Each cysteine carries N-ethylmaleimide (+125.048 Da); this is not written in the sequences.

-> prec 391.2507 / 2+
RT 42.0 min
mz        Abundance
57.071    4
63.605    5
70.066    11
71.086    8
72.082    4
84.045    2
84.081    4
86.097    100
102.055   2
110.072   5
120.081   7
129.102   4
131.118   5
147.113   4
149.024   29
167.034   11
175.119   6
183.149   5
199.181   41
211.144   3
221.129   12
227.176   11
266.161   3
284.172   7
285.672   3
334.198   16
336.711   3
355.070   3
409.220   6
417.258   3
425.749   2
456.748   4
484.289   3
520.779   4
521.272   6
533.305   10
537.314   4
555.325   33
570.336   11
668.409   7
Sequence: IIASLHK
ID confidence: high
Alternative assignments: LLASIHK (very low)
Mass alone cannot separate the I and L versions.
Formula: C36H64N10O9; Intensity explained: 57%; Backbone bonds with an ion: 5 of 6; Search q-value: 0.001; Measured neutral mass: 780.487 Da; Order not fixed by the main ion series: S4-L5
Annotated peaks, taking the likeliest candidate: 84.081 [imm. K-NH3] | 86.097 [imm. L/I] | 110.072 [imm. H] | 129.102 [y1-H2O] | 147.113 [y1] | 199.181 [a2] | 227.176 [b2] | 266.161 [y2-H2O] | 284.172 [y2] | 409.220 [ASLH internal] | 484.289 [y4] | 537.314 [y5-H2O] | 555.325 [y5] | 668.409 [y6]

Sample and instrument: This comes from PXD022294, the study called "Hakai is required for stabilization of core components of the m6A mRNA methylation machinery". The sample was taken from Drosophila melanogaster. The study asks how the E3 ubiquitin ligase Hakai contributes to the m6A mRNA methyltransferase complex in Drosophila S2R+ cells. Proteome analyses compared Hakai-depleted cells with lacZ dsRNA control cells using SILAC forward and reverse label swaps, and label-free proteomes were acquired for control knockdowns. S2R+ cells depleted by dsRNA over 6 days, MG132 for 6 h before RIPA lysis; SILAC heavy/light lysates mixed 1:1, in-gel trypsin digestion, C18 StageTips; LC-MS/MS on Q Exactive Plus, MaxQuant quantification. Conditions of this sample: strain: S2R+; material: cells; genotype: control knockdown (lacZ dsRNA). The peptides come from proteins digested with trypsin. The fragmentation method was HCD, and the measurements were made on Q Exactive Plus.